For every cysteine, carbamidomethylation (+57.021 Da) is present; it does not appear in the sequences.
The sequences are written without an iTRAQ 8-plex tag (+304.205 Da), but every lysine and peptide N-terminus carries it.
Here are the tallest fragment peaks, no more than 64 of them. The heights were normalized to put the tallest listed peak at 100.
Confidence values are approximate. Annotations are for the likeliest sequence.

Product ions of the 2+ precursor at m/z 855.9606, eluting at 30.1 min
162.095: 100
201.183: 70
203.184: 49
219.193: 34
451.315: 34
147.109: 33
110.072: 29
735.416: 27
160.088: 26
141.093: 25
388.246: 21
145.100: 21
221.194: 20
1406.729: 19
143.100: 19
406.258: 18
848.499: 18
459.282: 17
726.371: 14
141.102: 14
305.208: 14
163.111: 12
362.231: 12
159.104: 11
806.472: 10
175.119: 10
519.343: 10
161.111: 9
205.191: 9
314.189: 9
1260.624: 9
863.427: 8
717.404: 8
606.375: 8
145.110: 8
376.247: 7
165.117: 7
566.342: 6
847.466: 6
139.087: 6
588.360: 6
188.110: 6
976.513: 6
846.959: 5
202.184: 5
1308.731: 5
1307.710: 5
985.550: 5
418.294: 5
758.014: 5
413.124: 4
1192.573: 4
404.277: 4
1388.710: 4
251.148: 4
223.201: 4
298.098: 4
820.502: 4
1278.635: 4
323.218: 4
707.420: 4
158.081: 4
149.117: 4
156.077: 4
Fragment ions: {"y1 +K": 451.32, "y2 +D": 566.34, "y3 +C": 726.37, "y4 +H": 863.43, "y5 +L": 976.51, "y7 +SE": 1192.57, "b1 +T": 406.26, "b2 +L": 519.34, "b3 +S": 606.38, "b4 +E": 735.42, "b5 +L": 848.50, "b6 +H": 985.55, "b8 +CD": 1260.62, "b3-H2O": 588.36, "b4-H2O": 717.40, "a4": 707.42, "a5": 820.50, "precursor-H2O²⁺": 846.96, "int. HCD": 413.12, "H immonium": 110.07, "whole tag": 305.21, "precursor-H2O²⁺ 13C": 847.47}
Match: TLSELHCDK [confident]
Chemical formula: C59[13C]14H123N19[15N]2O23S
Bond coverage: 8 of 8
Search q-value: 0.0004
Neutral mass: 1709.907 Da
Cleavage: one end was not made by the enzyme

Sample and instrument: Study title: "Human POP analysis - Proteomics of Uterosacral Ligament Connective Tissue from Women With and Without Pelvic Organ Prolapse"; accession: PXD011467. The biological source of the sample is Homo sapiens. Conditions of this sample: material: uterosacral ligament connective tissue. Protease used: trypsin. Spectra were acquired on Q Exactive.